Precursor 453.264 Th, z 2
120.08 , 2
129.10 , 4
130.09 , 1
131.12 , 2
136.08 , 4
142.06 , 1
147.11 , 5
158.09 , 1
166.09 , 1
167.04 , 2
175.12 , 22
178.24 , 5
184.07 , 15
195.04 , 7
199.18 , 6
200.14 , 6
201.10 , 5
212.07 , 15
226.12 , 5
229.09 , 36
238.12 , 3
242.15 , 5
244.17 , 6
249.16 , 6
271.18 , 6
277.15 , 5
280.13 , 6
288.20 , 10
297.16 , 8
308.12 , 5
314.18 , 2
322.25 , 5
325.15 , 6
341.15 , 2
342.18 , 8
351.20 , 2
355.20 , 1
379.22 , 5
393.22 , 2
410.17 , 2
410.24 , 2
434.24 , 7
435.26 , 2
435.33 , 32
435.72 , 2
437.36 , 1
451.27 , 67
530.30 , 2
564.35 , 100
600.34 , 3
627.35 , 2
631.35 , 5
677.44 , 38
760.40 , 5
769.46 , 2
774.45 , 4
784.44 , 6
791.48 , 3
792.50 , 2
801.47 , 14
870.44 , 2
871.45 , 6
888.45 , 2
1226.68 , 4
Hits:
1. NNIIYIR | 0.99
Calculated monoisotopic mass: 904.5131 Da | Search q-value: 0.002 | Precursor neutral mass: 904.513 Da | Order not shown by the fragments: none
Assignments:
564.35	y4
451.27	y3
677.44	y5
229.09	b2
175.12	y1
212.07	b2-NH3
288.20	y2
342.18	b3
434.24	y3-NH3
325.15	b3-NH3
271.18	y2-NH3
249.16	IY-CO internal
201.10	a2
277.15	IY internal
774.45	y6-NH3
136.08	imm(Y)
791.48	y6
314.18	a3
158.09	y1-NH3

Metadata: Species in the dataset: Spodoptera frugiperda and Trichoplusia ni. The sample: strain: High Five; material: cells; extract: tryptic peptides, high pH reversed-phase prefractionated; method: MaxQuant Andromeda peak list, HCD FTMS. Digestion was done with trypsin. Multiply charged fragments may be listed at their singly charged m/z, since the data were charge-deconvoluted.